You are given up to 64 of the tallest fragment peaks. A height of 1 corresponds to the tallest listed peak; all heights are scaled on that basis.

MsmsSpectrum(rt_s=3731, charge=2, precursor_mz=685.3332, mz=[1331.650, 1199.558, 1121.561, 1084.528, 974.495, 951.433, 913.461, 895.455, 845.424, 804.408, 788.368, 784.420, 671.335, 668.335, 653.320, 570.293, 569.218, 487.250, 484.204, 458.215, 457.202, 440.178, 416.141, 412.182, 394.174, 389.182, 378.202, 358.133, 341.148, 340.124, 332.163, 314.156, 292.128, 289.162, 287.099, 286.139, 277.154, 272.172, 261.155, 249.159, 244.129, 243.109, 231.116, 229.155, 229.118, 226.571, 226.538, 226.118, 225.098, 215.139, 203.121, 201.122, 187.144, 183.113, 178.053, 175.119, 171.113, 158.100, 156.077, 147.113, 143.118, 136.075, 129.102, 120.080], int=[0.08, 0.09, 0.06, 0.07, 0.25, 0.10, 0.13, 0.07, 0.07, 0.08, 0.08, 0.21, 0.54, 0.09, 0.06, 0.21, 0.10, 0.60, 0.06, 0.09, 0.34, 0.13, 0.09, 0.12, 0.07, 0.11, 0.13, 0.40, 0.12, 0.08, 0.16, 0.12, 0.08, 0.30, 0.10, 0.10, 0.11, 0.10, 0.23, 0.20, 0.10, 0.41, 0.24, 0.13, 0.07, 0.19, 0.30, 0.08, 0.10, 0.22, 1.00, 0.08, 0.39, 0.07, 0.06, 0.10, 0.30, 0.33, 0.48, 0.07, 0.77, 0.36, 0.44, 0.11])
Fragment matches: 156.077: y1 +H | 243.109: y2 +S | 358.133: y3 +D | 570.293: y5 +LV | 671.335: y6 +T | 784.420: y7 +I | 1084.528: y10 +GNE | 1199.558: y11 +D | 171.113: b2 +GL | 286.139: b3 +D | 457.202: b5 +GN | 913.461: b9 | 225.098: y2-H2O | 340.124: y3-H2O | 653.320: y6-H2O | 440.178: b5-NH3 | 569.218: b6-NH3 | 895.455: b9-H2O | 143.118: a2 | 287.099: internal-DGN | 416.141: internal-DGNE
Best hit: GLDGNEITLVDSH
P(correct): 0.99
Elemental formula: C57H92N16O23 | Monoisotopic mass: 1368.6521 Da | Intensity explained: 38% | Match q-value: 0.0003 | Organism: Fervidobacterium changbaicum | Measured neutral mass: 1368.652 Da | Termini: one end was not made by the enzyme | Order taken from the database: G1-L2, G4-N5

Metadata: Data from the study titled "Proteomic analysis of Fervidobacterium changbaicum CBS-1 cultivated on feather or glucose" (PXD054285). Sample species: Fervidobacterium changbaicum. The sample: strain: CBS-1; genome: CP026721. For digestion, trypsin was used. The measurements were made on Orbitrap Exploris 480.